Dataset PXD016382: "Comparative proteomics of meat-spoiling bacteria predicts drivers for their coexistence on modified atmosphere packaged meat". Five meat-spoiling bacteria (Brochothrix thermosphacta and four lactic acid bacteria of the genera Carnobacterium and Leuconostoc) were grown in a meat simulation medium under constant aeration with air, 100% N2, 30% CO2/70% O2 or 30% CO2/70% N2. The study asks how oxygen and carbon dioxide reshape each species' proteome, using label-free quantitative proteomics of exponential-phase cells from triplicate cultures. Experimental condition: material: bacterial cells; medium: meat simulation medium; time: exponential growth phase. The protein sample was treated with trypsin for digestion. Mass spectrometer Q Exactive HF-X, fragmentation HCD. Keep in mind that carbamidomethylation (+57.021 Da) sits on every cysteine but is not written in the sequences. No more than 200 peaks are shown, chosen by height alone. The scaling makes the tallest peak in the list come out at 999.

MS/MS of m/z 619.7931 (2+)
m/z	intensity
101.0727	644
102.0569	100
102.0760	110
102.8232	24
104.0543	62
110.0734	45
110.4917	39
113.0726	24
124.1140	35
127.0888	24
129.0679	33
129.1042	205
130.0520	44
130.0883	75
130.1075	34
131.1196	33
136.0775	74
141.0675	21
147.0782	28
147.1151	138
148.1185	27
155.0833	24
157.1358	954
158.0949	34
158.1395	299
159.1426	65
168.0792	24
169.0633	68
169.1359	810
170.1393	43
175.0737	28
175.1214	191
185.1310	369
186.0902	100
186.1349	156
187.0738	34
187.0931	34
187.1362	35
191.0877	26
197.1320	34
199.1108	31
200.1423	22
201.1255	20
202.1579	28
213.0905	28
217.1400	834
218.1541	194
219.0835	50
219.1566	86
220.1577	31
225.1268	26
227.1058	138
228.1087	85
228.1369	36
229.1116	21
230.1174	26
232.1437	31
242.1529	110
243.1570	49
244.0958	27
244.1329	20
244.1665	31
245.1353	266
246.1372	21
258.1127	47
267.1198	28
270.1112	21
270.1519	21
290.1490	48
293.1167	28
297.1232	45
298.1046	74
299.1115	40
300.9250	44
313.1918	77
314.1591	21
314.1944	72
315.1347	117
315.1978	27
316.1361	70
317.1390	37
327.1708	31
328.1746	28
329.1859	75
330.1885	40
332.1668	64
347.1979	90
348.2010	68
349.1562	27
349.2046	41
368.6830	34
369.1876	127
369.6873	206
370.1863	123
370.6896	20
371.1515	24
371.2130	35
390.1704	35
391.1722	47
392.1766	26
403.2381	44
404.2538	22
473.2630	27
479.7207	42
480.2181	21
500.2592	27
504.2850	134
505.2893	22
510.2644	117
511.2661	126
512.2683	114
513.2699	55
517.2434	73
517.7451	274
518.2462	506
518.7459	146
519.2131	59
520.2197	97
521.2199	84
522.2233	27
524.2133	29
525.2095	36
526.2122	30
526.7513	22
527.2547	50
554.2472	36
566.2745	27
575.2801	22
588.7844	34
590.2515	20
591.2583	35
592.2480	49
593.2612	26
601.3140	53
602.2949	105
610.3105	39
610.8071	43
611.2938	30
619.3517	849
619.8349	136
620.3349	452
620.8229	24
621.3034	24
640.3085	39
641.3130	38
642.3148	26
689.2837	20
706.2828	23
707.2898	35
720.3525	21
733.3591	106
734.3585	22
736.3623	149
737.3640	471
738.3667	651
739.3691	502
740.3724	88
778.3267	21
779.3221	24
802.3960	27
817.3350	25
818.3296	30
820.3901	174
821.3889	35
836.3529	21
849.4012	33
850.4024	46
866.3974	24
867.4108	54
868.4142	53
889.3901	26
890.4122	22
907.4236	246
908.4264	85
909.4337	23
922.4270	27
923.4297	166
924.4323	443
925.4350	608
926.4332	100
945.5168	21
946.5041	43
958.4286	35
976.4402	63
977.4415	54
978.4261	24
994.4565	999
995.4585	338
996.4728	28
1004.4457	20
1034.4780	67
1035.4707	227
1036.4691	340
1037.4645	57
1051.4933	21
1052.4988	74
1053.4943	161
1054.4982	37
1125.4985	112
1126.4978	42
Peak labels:
m/z 175.1214: y1
m/z 290.1490: y2
m/z 403.2381: y3
m/z 504.2850: y4
m/z 733.3591: y6
m/z 820.3901: y7
m/z 907.4236: y8
m/z 994.4565: y9
m/z 1125.4985: y10
m/z 245.1353: b2
m/z 332.1668: b3
m/z 836.3529: b8
m/z 158.0949: y1-NH3
m/z 976.4402: y9-H2O
m/z 554.2472: y10-H2O++
m/z 314.1591: b3-H2O
m/z 217.1400: a2
m/z 104.0543: imm M
m/z 246.1372: b2 isotope
m/z 505.2893: y4 isotope
m/z 734.3585: y6 isotope
m/z 821.3889: y7 isotope
m/z 908.4264: y8 isotope
m/z 909.4337: y8 2nd isotope
m/z 977.4415: y9-H2O isotope
m/z 995.4585: y9 isotope
m/z 1126.4978: y10 isotope
Candidate: LMSSSNDTIDR
Reliability: 0.90
Other candidates: none close
Formula: C48H83N15O21S
Calculated mass: 1237.5609 Da
Matched intensity: 20%
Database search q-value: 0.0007
Observed mass: 1237.572 Da